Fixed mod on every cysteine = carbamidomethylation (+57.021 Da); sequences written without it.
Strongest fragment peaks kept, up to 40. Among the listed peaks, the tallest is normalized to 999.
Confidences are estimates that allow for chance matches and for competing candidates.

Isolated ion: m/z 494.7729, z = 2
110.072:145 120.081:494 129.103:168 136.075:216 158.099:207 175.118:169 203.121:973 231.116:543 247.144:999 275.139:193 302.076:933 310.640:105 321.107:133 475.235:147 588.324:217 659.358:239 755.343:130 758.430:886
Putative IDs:
- MVVALWNR 99%
Error: -1.2 ppm
Intensity explained: 46%
Backbone bonds with an ion: 5 of 7
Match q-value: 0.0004
Fragment matches: 175.118 y1, 475.235 y3, 588.324 y4, 659.358 y5, 758.430 y6, 231.116 b2, 203.121 a2

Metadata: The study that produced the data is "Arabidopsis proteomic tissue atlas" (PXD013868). Sample: Arabidopsis thaliana. Sample conditions: strain: Columbia-0; genotype: wild type. Proteins were cut into peptides with trypsin. MS/MS on Q Exactive HF, fragmentation by HCD.